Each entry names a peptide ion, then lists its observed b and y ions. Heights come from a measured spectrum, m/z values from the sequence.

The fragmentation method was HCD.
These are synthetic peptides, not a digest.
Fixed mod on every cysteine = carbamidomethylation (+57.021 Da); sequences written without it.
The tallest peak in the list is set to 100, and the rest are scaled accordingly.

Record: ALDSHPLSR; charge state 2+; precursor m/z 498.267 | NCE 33
175.119 / 21 y1
185.128 / 8 b2
262.151 / 4 y2
300.155 / 5 b3
305.177 / 6 y5²⁺
348.693 / 10 y6²⁺
375.235 / 3 y3
406.206 / 12 y7²⁺
462.749 / 11 y8²⁺
472.288 / 100 y4
524.246 / 6 b5
609.347 / 15 y5
696.379 / 19 y6
811.406 / 40 y7

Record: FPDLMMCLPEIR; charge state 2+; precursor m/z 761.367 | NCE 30
175.119 / 15 y1
245.128 / 9 b2
288.203 / 21 y2
360.155 / 39 b3
417.246 / 2 y3
473.239 / 17 b4
514.298 / 48 y4
604.280 / 13 b5
627.382 / 19 y5
687.833 / 42 y11²⁺
787.413 / 62 y6
918.454 / 100 y7
1049.494 / 79 y8
1162.578 / 26 y9
1277.605 / 50 y10

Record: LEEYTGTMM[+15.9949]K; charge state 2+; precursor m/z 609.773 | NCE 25
147.113 / 4 y1
243.134 / 94 b2
294.148 / 4 y2
342.656 / 3 y6²⁺
372.177 / 33 b3
424.188 / 2 y7²⁺
425.189 / 6 y3
488.709 / 2 y8²⁺
526.236 / 6 y4
535.240 / 6 b4
553.231 / 3 y9²⁺
583.258 / 38 y5
636.288 / 4 b5
684.305 / 49 y6
693.309 / 1 b6
794.357 / 1 b7
847.369 / 46 y7
925.397 / 1 b8
976.411 / 100 y8
1072.433 / 1 b9
1105.454 / 18 y9

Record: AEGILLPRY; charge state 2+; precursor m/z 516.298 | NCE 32
182.081 / 23 y1
201.087 / 32 b2
258.108 / 36 b3
338.182 / 2 y2
371.193 / 8 b4
435.235 / 34 y3
484.277 / 3 b5
548.319 / 37 y4
661.403 / 100 y5
774.487 / 8 y6
831.509 / 75 y7

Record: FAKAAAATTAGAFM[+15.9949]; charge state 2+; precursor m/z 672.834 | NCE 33
166.053 / 92 y1
219.113 / 3 b2
313.122 / 100 y2
347.208 / 2 b3
366.706 / 1 b8²⁺
384.159 / 6 y3
417.229 / 3 b9²⁺
418.245 / 10 b4
441.180 / 10 y4
452.748 / 3 b10²⁺
481.259 / 7 b11²⁺
489.282 / 10 b5
512.217 / 6 y5
516.777 / 1 b12²⁺
560.319 / 10 b6
613.265 / 3 y6
631.356 / 10 b7
732.404 / 5 b8
785.350 / 1 y8
833.452 / 4 b9
856.387 / 1 y9
904.489 / 3 b10
961.510 / 7 b11
1032.547 / 11 b12
1126.556 / 1 y12
1179.616 / 3 b13

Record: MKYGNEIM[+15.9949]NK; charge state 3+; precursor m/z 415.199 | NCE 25
147.113 / 9 y1
204.599 / 1 y3²⁺
260.143 / 8 b2
261.141 / 9 y4²⁺
261.156 / 17 y2
297.639 / 2 b5²⁺
325.663 / 1 y5²⁺
362.160 / 6 b6²⁺
382.684 / 1 y6²⁺
408.191 / 100 y3
418.702 / 1 b7²⁺
423.206 / 3 b3
480.228 / 9 b4
492.220 / 1 b8²⁺
492.726 / 10 y8²⁺
521.275 / 54 y4
549.241 / 8 b9²⁺
556.774 / 100 y9²⁺
594.270 / 4 b5
650.318 / 20 y5
723.313 / 20 b6
764.361 / 3 y6
821.382 / 10 y7
836.397 / 1 b7
984.445 / 8 y8

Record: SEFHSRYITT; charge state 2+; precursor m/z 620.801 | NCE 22
120.066 / 6 y1
217.082 / 8 b2
221.113 / 25 y2
364.150 / 4 b3
439.230 / 17 y7²⁺
454.206 / 10 b7²⁺
497.261 / 5 y4
501.209 / 10 b4
510.749 / 59 b8²⁺
512.764 / 30 y8²⁺
561.272 / 100 b9²⁺
577.285 / 4 y9²⁺
653.362 / 4 y5
740.394 / 18 y6
744.342 / 4 b6
877.453 / 12 y7
907.406 / 6 b7
1020.490 / 24 b8
1024.521 / 7 y8
1121.537 / 5 b9

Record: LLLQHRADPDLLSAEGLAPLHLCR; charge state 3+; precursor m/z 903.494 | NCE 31
175.119 / 8 y1
227.175 / 13 b2
293.150 / 6 y4²⁺
335.150 / 9 y2
340.259 / 4 b3
349.692 / 2 y5²⁺
398.218 / 26 y6²⁺
433.737 / 14 y7²⁺
448.234 / 12 y3
474.275 / 15 b8²⁺
490.279 / 3 y8²⁺
518.790 / 8 y9²⁺
580.315 / 65 b10²⁺
583.311 / 4 y10²⁺
585.293 / 16 y4
605.377 / 2 b5
618.830 / 5 y11²⁺
636.857 / 63 b11²⁺
662.346 / 6 y12²⁺
693.399 / 36 b12²⁺
698.377 / 5 y5
718.888 / 4 y13²⁺
736.915 / 28 b13²⁺
772.433 / 13 b14²⁺
775.430 / 2 y14²⁺
795.429 / 100 y6
836.954 / 20 b15²⁺
865.465 / 49 b16²⁺
866.466 / 60 y7
881.469 / 6 y16²⁺
922.007 / 15 b17²⁺
947.542 / 36 b8
957.526 / 17 b18²⁺
979.551 / 11 y8
1036.572 / 41 y9
1159.622 / 10 b10
1165.615 / 24 y10
1236.652 / 15 y11
1241.653 / 3 y22²⁺
1272.706 / 9 b11
1323.684 / 24 y12
1385.790 / 8 b12
1436.768 / 3 y13

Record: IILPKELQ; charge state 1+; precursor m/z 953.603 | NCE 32
147.076 / 7 y1
227.175 / 21 b2
260.160 / 3 y2
340.259 / 2 b3
517.298 / 6 y4
565.407 / 2 b5
614.351 / 100 y5
694.450 / 23 b6
727.435 / 18 y6
807.534 / 13 b7

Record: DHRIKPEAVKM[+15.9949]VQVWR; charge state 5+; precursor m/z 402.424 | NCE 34
127.050 / 1 b2²⁺
175.119 / 87 y1
181.103 / 1 y2²⁺
205.101 / 3 b3²⁺
230.637 / 3 y3²⁺
253.093 / 9 b2
316.507 / 3 b8³⁺
325.690 / 14 b5²⁺
361.198 / 100 y2
374.217 / 6 b6²⁺
392.228 / 3 b10³⁺
409.194 / 8 b3
438.738 / 6 b7²⁺
460.267 / 69 y3
474.257 / 26 b8²⁺
474.262 / 26 b12³⁺
481.766 / 7 y7²⁺
522.278 / 6 b4
523.791 / 26 b9²⁺
587.838 / 15 b10²⁺
588.325 / 18 y4
650.373 / 6 b5
661.356 / 2 b11²⁺
687.394 / 3 y5
1046.574 / 2 b9

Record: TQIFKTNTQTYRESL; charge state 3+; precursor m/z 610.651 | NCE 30
132.102 / 10 y1
230.114 / 100 b2
343.198 / 7 b3
504.278 / 6 y4
667.341 / 14 y5
670.844 / 26 y11²⁺
744.378 / 55 y12²⁺
768.389 / 36 y6
800.920 / 80 y13²⁺
833.452 / 5 b7
896.447 / 17 y7
997.495 / 8 y8
1111.538 / 9 y9
1212.585 / 20 y10
1340.680 / 4 y11

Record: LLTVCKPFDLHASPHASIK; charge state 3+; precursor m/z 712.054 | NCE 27
147.113 / 24 y1
227.175 / 52 b2
260.197 / 12 y2
328.223 / 26 b3
347.229 / 8 y3
427.292 / 9 b4
474.257 / 30 y9²⁺
530.799 / 86 y10²⁺
588.312 / 7 y11²⁺
652.378 / 21 y6
662.858 / 15 b11²⁺
698.376 / 23 b12²⁺
710.373 / 45 y13²⁺
739.410 / 39 y7
741.892 / 10 b13²⁺
774.420 / 28 y14²⁺
854.435 / 75 y15²⁺
894.467 / 10 b16²⁺
903.970 / 31 y16²⁺
937.983 / 9 b17²⁺
947.506 / 20 y9
954.493 / 100 y17²⁺
994.525 / 11 b18²⁺
1060.590 / 7 y10
1074.565 / 42 b9
1187.649 / 15 b10
1419.738 / 16 y13